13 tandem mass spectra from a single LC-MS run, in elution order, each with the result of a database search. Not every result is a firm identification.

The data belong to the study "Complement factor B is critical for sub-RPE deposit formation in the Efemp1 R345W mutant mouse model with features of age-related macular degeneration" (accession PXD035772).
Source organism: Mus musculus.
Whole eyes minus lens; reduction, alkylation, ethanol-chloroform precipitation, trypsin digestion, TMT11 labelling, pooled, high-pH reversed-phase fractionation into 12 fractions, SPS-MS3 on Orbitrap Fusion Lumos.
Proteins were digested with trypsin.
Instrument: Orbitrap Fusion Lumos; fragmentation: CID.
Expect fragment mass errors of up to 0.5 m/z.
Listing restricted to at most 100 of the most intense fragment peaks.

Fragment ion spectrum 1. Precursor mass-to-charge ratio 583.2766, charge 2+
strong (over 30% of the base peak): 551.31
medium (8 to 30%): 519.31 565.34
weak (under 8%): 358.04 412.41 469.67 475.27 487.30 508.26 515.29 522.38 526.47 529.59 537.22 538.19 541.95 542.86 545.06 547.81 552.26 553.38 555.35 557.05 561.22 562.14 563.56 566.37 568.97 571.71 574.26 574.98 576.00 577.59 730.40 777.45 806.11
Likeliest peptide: (tmt)-QENENM(ox)R
Probability: 0.90
Could also be: none
Precursor mass error: -0.8 ppm
Share of listed intensity explained: 11%
Protein match: Disheveled-associated activator of morphogenesis 1 (Daam1, Q8BPM0)
Protein's organism: Mus musculus
Peak identities:
* 565.34 = y4
* 566.37 = y4 isotope
* 574.26 = precursor-H2O^2

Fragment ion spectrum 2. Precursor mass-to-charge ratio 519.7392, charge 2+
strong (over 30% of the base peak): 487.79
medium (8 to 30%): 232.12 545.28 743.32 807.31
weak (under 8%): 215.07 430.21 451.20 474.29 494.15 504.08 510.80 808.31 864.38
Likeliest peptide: (tmt)-AEDM(ox)DGR
Probability: 0.99
Could also be: none
Precursor mass error: -1.2 ppm
Share of listed intensity explained: 36%
Protein match: Cadherin-related family member 1 (Cdhr1, Q8VHP6)
Protein's organism: Mus musculus
Peak identities:
* 215.07 = y2-NH3
* 232.12 = y2
* 430.21 = b2
* 494.15 = y4
* 510.80 = precursor-H2O^2
* 545.28 = b3
* 807.31 = b5
* 808.31 = b5 isotope
* 864.38 = b6

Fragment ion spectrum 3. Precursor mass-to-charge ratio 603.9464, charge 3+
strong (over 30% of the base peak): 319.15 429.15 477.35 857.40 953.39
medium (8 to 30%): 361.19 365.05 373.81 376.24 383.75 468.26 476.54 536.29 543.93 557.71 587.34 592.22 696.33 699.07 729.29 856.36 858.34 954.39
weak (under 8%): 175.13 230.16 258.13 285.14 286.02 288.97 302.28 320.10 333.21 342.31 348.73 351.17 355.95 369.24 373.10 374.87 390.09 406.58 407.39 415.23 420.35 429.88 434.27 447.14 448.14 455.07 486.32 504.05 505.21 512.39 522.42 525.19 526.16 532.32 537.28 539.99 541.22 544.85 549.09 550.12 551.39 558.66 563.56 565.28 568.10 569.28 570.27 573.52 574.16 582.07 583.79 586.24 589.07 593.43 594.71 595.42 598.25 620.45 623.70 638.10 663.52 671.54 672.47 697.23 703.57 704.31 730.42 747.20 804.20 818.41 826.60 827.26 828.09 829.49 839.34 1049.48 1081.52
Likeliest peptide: (tmt)-THTC(cam)QPC(cam)C(cam)C(cam)K(tmt)
Probability: 0.99
Could also be: none
Precursor mass error: -1.2 ppm
Share of listed intensity explained: 48%
Peak identities:
* 365.05 = b4^2
* 376.24 = y1
* 429.15 = b5^2
* 468.26 = b2
* 477.35 = y5^2
* 536.29 = y2
* 537.28 = y2 isotope
* 557.71 = b7^2
* 569.28 = b3
* 570.27 = b3 isotope
* 696.33 = y3
* 697.23 = y3 isotope
* 729.29 = b4
* 730.42 = b4 isotope
* 856.36 = y4
* 857.40 = b5
* 858.34 = b5 isotope
* 953.39 = y5
* 1081.52 = y6

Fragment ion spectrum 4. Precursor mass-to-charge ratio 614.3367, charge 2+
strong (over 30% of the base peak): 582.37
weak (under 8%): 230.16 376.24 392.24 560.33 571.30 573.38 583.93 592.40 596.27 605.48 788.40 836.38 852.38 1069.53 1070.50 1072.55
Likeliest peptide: (tmt)-TSTAM(ox)DK(tmt)
Probability: 0.60
Could also be: none
Peak identities:
* 376.24 = y1
* 605.48 = precursor-H2O^2
* 852.38 = b6

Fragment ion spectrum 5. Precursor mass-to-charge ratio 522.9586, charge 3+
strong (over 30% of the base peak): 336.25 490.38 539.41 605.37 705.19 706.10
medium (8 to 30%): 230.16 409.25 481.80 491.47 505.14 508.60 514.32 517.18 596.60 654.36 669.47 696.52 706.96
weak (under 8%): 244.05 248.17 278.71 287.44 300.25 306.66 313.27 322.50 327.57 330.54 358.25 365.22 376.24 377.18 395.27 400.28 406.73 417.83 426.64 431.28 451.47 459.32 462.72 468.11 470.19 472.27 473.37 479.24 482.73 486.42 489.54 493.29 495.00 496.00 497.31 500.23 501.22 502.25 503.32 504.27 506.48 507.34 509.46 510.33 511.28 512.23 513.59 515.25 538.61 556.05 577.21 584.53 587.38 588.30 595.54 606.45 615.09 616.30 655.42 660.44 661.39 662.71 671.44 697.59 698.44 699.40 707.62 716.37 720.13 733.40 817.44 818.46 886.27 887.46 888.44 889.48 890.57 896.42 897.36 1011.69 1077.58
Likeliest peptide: (tmt)-QTDPM(ox)IM(ox)LK(tmt)
Probability: 0.90
Could also be: none
Precursor mass error: -1.5 ppm
Share of listed intensity explained: 32%
Protein match: WD40 repeat-containing protein SMU1 (Smu1, Q3UKJ7)
Protein's organism: Mus musculus
Peak identities:
* 230.16 = b2^2
* 336.25 = b4^2
* 376.24 = y1
* 377.18 = y1 isotope
* 459.32 = b2
* 497.31 = y6^2
* 517.18 = precursor-H2O^3
* 539.41 = b7^2
* 596.60 = b8^2 or y8-H2O^2
* 605.37 = y8^2
* 654.36 = b4-NH3
* 655.42 = b4-NH3 isotope
* 671.44 = b4
* 896.42 = y5
* 897.36 = y5 isotope

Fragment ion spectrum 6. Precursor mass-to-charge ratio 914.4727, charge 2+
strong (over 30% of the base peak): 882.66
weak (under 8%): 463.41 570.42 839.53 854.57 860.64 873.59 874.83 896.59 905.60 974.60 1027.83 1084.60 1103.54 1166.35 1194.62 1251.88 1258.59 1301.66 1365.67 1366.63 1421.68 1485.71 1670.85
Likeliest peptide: (tmt)-LGGISSTEEM(ox)DSK(tmt)
Probability: 0.90
Could also be: none
Precursor mass error: -1.6 ppm
Share of listed intensity explained: 11%
Protein match: E3 ubiquitin-protein ligase BRE1B (Rnf40, Q3U319)
Protein's organism: Mus musculus
Peak identities:
* 463.41 = y2
* 570.42 = b4
* 974.60 = b8
* 1365.67 = b11
* 1366.63 = b11 isotope

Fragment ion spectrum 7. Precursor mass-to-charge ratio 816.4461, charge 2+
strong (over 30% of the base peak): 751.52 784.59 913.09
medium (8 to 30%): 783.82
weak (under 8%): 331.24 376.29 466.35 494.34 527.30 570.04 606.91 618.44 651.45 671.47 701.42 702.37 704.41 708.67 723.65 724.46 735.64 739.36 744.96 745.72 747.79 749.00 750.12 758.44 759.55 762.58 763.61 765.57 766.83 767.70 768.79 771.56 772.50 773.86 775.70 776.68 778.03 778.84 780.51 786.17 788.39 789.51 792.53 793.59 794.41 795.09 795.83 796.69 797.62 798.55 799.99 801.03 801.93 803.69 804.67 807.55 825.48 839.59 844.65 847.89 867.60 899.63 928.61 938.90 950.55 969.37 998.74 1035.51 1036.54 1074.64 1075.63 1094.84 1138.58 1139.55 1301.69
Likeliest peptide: (tmt)-TYPLYM(ox)NQK(tmt)
Probability: 0.90
Could also be: none
Precursor mass error: -1.1 ppm
Share of listed intensity explained: 5%
Protein match: N-myc-interactor (Nmi, O35309)
Protein's organism: Mus musculus
Peak identities:
* 494.34 = b2
* 807.55 = precursor-H2O^2
* 1138.58 = y7
* 1139.55 = y7 isotope

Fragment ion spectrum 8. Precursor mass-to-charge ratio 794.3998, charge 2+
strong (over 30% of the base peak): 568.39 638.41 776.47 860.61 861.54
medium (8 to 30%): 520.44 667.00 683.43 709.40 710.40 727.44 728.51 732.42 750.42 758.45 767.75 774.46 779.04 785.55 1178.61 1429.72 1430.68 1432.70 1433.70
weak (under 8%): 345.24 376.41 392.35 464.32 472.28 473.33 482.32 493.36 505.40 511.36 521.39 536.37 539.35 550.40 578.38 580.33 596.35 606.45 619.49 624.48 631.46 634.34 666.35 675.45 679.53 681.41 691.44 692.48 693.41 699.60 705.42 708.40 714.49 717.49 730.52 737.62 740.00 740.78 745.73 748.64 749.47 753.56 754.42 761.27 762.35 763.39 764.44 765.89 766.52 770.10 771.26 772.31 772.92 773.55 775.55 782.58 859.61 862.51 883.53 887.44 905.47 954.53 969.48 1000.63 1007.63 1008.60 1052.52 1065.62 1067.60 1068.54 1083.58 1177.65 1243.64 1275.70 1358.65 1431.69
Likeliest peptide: (tmt)-DC(cam)EASIFC(cam)K(tmt)
Probability: 0.90
Could also be: none
Precursor mass error: +0.8 ppm
Share of listed intensity explained: 11%
Protein match: E3 ubiquitin-protein ligase RNF213 (Rnf213, E9Q555)
Protein's organism: Mus musculus
Peak identities:
* 345.24 = b1
* 376.41 = y1
* 536.37 = y2
* 634.34 = b3
* 666.35 = y3-NH3
* 683.43 = y3
* 705.42 = b4
* 774.46 = b5-H2O
* 775.55 = b5-H2O isotope
* 785.55 = precursor-H2O^2
* 883.53 = y5
* 887.44 = b6-H2O
* 905.47 = b6
* 954.53 = y6
* 1052.52 = b7
* 1065.62 = y7-H2O
* 1083.58 = y7
* 1243.64 = y8

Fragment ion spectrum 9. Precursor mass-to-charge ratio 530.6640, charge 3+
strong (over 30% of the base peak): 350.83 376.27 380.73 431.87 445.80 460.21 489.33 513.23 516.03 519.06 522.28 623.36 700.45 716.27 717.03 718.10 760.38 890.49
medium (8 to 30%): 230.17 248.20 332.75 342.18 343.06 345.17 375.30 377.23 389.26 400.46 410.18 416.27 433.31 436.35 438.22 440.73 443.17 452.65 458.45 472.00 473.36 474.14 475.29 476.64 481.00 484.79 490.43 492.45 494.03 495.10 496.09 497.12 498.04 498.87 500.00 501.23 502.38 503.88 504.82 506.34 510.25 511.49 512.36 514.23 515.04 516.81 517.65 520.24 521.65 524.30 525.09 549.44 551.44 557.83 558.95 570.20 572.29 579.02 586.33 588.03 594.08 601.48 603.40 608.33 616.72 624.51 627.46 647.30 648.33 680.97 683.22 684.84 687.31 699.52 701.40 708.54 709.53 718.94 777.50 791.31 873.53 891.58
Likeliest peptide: (tmt)-DRYLIPNIK(tmt)
Probability: 0.99
Could also be: none
Precursor mass error: -0.3 ppm
Share of listed intensity explained: 29%
Protein match: DmX-like protein 2 (Dmxl2, Q8BPN8)
Protein's organism: Mus musculus
Peak identities:
* 345.17 = b1
* 350.83 = y4^2
* 376.27 = y1
* 377.23 = y1 isotope
* 389.26 = b4^2
* 445.80 = b5^2
* 489.33 = y2
* 551.44 = b7^2
* 586.33 = y3-NH3
* 603.40 = y3
* 623.36 = y8^2
* 647.30 = b3-NH3
* 648.33 = b3-NH3 isotope
* 700.45 = y4
* 701.40 = y4 isotope
* 777.50 = b4
* 890.49 = b5
* 891.58 = b5 isotope

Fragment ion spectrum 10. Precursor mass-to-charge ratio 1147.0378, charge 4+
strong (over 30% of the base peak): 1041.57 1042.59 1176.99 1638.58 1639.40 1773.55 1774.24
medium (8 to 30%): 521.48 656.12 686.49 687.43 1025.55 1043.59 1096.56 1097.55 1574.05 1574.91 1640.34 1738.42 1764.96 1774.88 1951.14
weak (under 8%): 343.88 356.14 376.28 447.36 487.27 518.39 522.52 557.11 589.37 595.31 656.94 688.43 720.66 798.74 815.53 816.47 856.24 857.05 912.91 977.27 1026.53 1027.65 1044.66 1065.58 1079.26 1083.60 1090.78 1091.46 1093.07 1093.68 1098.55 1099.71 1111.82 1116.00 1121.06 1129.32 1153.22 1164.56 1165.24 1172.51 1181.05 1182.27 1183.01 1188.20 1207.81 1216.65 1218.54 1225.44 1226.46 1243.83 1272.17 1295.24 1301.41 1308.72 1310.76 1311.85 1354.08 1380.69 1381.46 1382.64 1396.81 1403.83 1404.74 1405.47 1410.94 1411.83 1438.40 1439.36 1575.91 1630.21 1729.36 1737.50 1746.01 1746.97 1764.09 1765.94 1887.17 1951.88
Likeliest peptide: (tmt)-EQPPNTEAPDNEDVDYEETTEEIDREPTAPEEPAAAK(tmt)
Probability: 0.99
Could also be: none
Precursor mass error: +0.6 ppm
Share of listed intensity explained: 44%
Peak identities:
* 376.28 = y1
* 447.36 = y2
* 487.27 = b2
* 518.39 = y3
* 521.48 = y8^2
* 589.37 = y4
* 656.12 = y11^2
* 686.49 = y5
* 687.43 = y5 isotope
* 815.53 = y6
* 816.47 = y6 isotope
* 1025.55 = b7
* 1026.53 = b7 isotope
* 1041.57 = y8
* 1042.59 = y8 isotope
* 1096.56 = b8
* 1097.55 = b8 isotope
* 1308.72 = b10
* 1310.76 = y11
* 1311.85 = y11 isotope
* 1410.94 = y23^2
* 1574.05 = b25^2
* 1638.58 = b26^2
* 1639.40 = y27^2

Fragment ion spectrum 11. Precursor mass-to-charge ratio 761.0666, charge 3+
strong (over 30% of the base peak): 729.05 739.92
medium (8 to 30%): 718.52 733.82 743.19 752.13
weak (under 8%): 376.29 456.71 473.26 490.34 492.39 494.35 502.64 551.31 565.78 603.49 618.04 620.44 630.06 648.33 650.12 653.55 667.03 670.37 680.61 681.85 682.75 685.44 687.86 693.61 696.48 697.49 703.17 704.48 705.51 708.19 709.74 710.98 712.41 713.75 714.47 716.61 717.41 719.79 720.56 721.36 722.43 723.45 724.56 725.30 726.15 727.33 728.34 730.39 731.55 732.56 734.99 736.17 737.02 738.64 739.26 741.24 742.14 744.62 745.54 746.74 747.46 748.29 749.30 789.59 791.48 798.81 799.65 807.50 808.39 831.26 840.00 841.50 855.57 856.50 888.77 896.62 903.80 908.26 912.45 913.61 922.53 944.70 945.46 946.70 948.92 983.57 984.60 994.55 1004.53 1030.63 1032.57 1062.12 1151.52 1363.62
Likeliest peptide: (tmt)-VLNEAVGAM(ox)M(ox)YHTITLTR
Probability: 0.90
Could also be: none
Precursor mass error: -1.3 ppm
Share of listed intensity explained: 9%
Protein match: C-terminal-binding protein 2 (Ctbp2, P56546)
Protein's organism: Mus musculus
Peak identities:
* 473.26 = y4-NH3
* 490.34 = y4
* 603.49 = y5
* 704.48 = y6
* 705.51 = y6 isotope
* 840.00 = b13^2
* 841.50 = y7
* 855.57 = b6
* 856.50 = b6 isotope
* 983.57 = b8
* 984.60 = b8 isotope
* 1004.53 = y8

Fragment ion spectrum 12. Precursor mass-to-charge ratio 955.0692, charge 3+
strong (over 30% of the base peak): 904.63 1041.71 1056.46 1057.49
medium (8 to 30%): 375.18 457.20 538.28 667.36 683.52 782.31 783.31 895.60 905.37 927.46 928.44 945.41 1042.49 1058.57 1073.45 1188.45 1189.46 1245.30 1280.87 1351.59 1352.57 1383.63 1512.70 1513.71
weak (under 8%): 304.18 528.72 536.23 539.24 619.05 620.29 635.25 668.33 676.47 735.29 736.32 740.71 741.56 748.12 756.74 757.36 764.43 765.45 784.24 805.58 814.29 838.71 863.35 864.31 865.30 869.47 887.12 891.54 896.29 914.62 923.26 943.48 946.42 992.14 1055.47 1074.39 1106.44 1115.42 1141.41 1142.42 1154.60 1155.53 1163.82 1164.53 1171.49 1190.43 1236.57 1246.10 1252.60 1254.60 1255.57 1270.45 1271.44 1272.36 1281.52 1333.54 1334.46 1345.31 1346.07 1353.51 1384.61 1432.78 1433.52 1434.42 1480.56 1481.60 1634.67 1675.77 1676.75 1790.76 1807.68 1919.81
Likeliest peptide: (tmt)-EFEEYEPTEEYDQYDEYAER
Probability: 0.99
Could also be: none
Precursor mass error: -0.5 ppm
Share of listed intensity explained: 73%
Protein match: Titin (Ttn, A2ASS6)
Protein's organism: Mus musculus
Peak identities:
* 304.18 = y2
* 375.18 = y3
* 538.28 = y4
* 539.24 = y4 isotope
* 635.25 = b3
* 667.36 = y5
* 668.33 = y5 isotope
* 676.47 = y10^2
* 782.31 = y6
* 783.31 = y6 isotope
* 805.58 = y12^2
* 895.60 = y14-H2O^2 or b12^2
* 904.63 = y14^2
* 927.46 = b5
* 928.44 = b5 isotope
* 945.41 = y7
* 946.42 = y7 isotope
* 1041.71 = b14^2
* 1055.47 = y8-H2O
* 1056.46 = b6
* 1057.49 = b6 isotope
* 1073.45 = y8
* 1074.39 = y8 isotope
* 1154.60 = b16-H2O^2
* 1171.49 = y9-NH3
* 1188.45 = y9
* 1189.46 = y9 isotope
* 1245.30 = b17^2
* 1254.60 = b8
* 1255.57 = b8 isotope
* 1280.87 = b18^2
* 1333.54 = y10-H2O
* 1345.31 = b19^2
* 1351.59 = y10
* 1352.57 = y10 isotope
* 1383.63 = b9
* 1384.61 = b9 isotope
* 1480.56 = y11
* 1481.60 = y11 isotope
* 1512.70 = b10
* 1513.71 = b10 isotope
* 1675.77 = b11
* 1676.75 = b11 isotope
* 1790.76 = b12
* 1807.68 = y14

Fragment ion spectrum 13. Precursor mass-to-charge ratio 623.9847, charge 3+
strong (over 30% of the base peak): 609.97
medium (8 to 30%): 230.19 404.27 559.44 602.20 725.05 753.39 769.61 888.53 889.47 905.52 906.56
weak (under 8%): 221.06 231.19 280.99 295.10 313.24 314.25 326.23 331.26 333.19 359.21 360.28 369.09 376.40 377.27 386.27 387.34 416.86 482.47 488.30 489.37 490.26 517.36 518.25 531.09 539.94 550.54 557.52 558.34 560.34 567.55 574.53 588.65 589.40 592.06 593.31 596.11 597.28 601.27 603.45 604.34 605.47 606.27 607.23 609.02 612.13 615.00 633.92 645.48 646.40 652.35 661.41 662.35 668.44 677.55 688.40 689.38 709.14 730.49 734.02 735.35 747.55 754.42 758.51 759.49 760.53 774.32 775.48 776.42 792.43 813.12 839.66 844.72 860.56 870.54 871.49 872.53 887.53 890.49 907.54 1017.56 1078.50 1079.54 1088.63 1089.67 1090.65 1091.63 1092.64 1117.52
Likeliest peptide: (tmt)-AM(ox)GFTPLDMGSLASAR
Probability: 0.99
Could also be: none
Precursor mass error: -0.3 ppm
Share of listed intensity explained: 42%
Protein match: Metalloreductase STEAP3 (Steap3, Q8CI59)
Protein's organism: Mus musculus
Peak identities:
* 333.19 = y3
* 404.27 = y4
* 517.36 = y5
* 518.25 = y5 isotope
* 559.44 = y11^2
* 604.34 = y6
* 609.97 = y12^2
* 633.92 = b10^2
* 652.35 = b4
* 661.41 = y7
* 662.35 = y7 isotope
* 725.05 = b12-H2O^2
* 753.39 = b5
* 754.42 = b5 isotope
* 769.61 = b13^2
* 889.47 = y9-H2O
* 890.49 = y9-H2O isotope
* 1078.50 = b8
* 1079.54 = b8 isotope